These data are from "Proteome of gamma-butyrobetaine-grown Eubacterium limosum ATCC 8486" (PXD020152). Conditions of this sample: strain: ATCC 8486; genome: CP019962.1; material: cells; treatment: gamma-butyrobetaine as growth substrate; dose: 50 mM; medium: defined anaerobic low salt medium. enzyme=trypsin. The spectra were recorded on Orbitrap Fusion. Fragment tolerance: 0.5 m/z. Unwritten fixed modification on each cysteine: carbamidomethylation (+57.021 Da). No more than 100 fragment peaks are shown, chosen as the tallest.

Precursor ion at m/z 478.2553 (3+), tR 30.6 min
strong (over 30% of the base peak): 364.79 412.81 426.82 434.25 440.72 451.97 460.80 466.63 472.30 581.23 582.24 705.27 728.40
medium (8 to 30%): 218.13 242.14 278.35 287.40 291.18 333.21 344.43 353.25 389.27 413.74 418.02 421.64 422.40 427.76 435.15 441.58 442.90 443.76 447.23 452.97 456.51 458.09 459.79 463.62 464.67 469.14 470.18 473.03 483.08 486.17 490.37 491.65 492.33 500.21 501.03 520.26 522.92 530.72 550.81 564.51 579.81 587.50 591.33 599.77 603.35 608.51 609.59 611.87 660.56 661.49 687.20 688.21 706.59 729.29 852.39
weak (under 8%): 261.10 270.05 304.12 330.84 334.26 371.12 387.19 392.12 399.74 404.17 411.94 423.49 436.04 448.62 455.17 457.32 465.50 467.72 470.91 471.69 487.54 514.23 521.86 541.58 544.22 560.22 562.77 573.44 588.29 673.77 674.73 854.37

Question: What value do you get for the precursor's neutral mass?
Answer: A neutral mass of 1431.744 Da follows from (m/z − 1.00728) × 3.

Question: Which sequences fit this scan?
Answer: KFLTTNFFTDAK, 0.99

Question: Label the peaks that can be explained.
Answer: 218.13 y2, 333.21 y3, 353.25 b6²⁺, 364.79 y6²⁺, 389.27 b3, 421.64 y7²⁺, 426.82 b7²⁺, 434.25 y4, 435.15 y4 isotope, 490.37 b4, 500.21 b8²⁺, 522.92 y9²⁺, 550.81 b9²⁺, 581.23 y5, 582.24 y5 isotope, 591.33 b5, 608.51 b10²⁺, 705.27 b6, 728.40 y6, 729.29 y6 isotope, 852.39 b7

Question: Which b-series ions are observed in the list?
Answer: b3, b4, b5, b6, b7, b8, b9 and b10.

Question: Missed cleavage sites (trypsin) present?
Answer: 1, namely after K1.

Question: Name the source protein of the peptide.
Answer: CRISPR-associated protein Csh1 (B2M23_03885, A0AAC9QSA1), residues 359 to 370.

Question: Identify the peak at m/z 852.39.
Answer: Identity of m/z 852.39: b7 - the first 7 residues (KFLTTNF), charge 1+.